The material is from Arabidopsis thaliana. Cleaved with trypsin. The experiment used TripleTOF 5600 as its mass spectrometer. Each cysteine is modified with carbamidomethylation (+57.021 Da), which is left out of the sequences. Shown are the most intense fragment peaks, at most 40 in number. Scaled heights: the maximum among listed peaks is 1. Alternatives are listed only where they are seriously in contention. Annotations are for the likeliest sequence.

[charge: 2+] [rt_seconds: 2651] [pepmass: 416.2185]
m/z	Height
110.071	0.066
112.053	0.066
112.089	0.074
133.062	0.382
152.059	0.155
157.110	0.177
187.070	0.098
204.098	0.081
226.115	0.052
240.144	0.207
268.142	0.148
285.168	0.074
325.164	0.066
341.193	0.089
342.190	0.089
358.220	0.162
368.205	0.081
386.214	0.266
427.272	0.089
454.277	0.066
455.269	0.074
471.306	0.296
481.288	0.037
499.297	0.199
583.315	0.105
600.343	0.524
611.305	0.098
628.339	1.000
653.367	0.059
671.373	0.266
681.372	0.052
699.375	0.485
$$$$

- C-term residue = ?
  Asparagine, i.e. N.

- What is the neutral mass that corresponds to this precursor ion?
  830.422 Da; that is (m/z − 1.00728) times 2.

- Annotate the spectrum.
  133.06: y1
187.07: y2-NH3
204.10: y2
268.14: b2-NH3
285.17: b2
358.22: a3
368.21: b3-H2O
386.21: b3
471.31: a4
481.29: b4-H2O
499.30: b4
600.34: a5
628.34: b5
681.37: b6-H2O
699.38: b6

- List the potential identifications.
    RQTIEAN [98%]

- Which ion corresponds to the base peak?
  m/z 628.339, ion b5, the first 5 residues (RQTIE), charge 1+.

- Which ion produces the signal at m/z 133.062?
  You are looking at y1 at m/z 133.062, which corresponds to the last residue (N), charge 1+.